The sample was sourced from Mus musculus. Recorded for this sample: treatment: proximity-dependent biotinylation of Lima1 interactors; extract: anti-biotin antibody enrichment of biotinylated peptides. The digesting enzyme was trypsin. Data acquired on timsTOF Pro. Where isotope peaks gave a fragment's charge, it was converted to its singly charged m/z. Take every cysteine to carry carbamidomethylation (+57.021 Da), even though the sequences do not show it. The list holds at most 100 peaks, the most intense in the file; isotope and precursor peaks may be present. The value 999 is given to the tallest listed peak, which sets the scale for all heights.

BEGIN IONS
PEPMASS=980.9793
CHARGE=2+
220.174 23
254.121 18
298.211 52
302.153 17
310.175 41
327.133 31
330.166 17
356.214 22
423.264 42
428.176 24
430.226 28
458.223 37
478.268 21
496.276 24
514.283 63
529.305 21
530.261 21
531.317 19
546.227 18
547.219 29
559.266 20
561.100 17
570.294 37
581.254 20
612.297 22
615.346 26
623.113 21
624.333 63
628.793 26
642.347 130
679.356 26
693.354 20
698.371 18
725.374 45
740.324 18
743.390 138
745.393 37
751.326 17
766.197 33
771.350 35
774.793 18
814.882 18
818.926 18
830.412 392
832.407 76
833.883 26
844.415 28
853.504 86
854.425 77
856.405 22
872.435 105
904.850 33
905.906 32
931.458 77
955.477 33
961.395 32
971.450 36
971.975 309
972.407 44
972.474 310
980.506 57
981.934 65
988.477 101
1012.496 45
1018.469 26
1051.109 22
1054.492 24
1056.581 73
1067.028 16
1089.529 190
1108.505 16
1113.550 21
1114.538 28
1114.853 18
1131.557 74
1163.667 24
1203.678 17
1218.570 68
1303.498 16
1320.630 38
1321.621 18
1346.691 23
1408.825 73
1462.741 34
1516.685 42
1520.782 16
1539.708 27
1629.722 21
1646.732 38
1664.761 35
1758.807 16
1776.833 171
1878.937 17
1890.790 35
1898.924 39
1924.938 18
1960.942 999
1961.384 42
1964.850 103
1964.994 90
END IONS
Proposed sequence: AIIESQTETGTPYM[Oxidation]LYK, 0.99
Elemental formula: C87H137N19O30S
Share of listed intensity explained: 48%
Cleavages seen: 12 of 16
Species: Mus musculus
Fragment assignments:
- 298.211: b3
- 310.175: y2
- 330.166: int. IES
- 423.264: y3
- 458.223: int. IESQ
- 496.276: b5-H2O
- 514.283: b5
- 570.294: y4
- 624.333: b6-H2O
- 642.347: b6
- 725.374: b7-H2O
- 743.390: b7
- 830.412: y6
- 854.425: b8-H2O
- 872.435: b8
- 931.458: y7
- 955.477: b9-H2O
- 971.450: y8-NH3
- 971.975: precursor-H2O(2+)
- 972.474: precursor-H2O(2+) iso1
- 988.477: y8
- 1012.496: b10-H2O
- 1089.529: y9
- 1113.550: b11-H2O
- 1114.538: b11-NH3
- 1131.557: b11
- 1218.570: y10
- 1516.685: y13-H2O
- 1646.732: y14-NH3
- 1758.807: y15-H2O
- 1776.833: y15